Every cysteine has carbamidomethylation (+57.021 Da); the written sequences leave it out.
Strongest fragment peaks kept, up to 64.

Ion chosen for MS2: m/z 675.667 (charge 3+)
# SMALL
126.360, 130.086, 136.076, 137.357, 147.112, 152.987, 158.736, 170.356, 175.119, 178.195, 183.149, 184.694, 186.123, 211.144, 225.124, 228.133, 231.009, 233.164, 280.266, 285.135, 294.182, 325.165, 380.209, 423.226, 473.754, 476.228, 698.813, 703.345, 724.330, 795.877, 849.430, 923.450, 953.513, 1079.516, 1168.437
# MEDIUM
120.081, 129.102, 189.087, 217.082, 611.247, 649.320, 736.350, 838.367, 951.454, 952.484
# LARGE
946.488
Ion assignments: 147.112 is y1, 294.182 is y2, 423.226 is y3, 649.320 is y5, 325.165 is y5++, 736.350 is y6, 849.430 is y7, 946.488 is y8, 473.754 is y8++, 217.082 is b2, 611.247 is b5, 724.330 is b6, 838.367 is b7, 951.454 is b8, 476.228 is b8++, 1079.516 is b9, 129.102 is y1-H2O, 130.086 is y1-NH3, 189.087 is a2, 183.149 is int. PL-CO, 211.144 is int. PL, 228.133 is int. IN, 120.081 is Imm-F
Top candidate: SEEQHINLQPLSPEQ[Deamidated]FK (confidence 0.99)
Intensity explained: 78%
Cleavages seen: 12 of 16
Measured neutral mass: 2023.979 Da

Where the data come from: The study covers Spodoptera frugiperda and Trichoplusia ni. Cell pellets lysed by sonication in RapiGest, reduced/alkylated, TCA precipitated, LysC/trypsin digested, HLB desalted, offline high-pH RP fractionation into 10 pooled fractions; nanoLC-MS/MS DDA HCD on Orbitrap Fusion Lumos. Sample details: strain: High Five; material: cells; extract: tryptic peptides, high pH reversed-phase prefractionated; method: MaxQuant Andromeda peak list, HCD FTMS. Protease used: trypsin. Fragments with a clear isotope pattern were recalculated as singly charged ions.